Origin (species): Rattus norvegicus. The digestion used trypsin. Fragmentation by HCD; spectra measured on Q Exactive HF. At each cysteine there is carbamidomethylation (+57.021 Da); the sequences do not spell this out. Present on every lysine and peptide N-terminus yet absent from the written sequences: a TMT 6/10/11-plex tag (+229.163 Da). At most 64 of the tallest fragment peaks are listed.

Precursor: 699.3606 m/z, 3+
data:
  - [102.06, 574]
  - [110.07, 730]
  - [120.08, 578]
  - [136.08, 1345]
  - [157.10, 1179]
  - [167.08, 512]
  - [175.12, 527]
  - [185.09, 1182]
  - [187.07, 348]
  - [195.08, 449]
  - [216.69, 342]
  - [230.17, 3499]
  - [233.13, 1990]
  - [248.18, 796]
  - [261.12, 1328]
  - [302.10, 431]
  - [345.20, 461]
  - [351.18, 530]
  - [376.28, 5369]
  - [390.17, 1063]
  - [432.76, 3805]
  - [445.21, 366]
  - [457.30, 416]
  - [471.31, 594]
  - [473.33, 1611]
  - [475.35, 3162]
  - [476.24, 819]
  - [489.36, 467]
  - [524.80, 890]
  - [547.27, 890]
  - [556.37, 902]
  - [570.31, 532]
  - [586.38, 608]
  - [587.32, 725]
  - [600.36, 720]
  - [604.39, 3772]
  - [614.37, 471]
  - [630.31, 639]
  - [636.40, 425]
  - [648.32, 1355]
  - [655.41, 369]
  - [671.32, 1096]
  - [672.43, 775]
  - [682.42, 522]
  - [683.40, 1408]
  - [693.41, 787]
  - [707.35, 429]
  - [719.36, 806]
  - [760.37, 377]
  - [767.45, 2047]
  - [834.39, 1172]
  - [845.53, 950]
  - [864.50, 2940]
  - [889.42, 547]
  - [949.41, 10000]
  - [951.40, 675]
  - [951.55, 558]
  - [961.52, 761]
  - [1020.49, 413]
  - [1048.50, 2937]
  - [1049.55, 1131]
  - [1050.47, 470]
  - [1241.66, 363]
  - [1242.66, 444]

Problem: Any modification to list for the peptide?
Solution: Modified: yes (deamidation on N6).

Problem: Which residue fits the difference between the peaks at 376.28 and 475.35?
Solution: Observed difference: 99.07. Matching residue: valine (V). Residue mass: 99.07.

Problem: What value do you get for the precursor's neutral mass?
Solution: It is 2095.060 Da, since (m/z − 1.00728) × 3 gives that value.

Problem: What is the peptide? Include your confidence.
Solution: MDATAN(+0.98)DVPSPYEVK (prob. 98%)

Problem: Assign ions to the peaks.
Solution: Imm-E at 102.06, Imm-Y at 136.08, int. PS-CO at 157.10, int. PS-H2O at 167.08, int. PS at 185.09, int. DA at 187.07, cleaved tag at 230.17, int. PY-CO at 233.13, int. PY at 261.12, int. AN(+0.98)D at 302.10, y1 at 376.28, int. PYE at 390.17, y5²⁺ at 432.76, int. PSPY at 445.21, y2 at 475.35, y7²⁺ at 524.80, b3 at 547.27, y3-H2O at 586.38, y3 at 604.39, b4-H2O at 630.31, b4 at 648.32, b5 at 719.36, y4 at 767.45, b6 at 834.39, y5 at 864.50, b7 at 949.41

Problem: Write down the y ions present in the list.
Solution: y1, y2, y3, y4, y5 and y7.

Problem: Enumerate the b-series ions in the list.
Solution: b3, b4, b5, b6 and b7.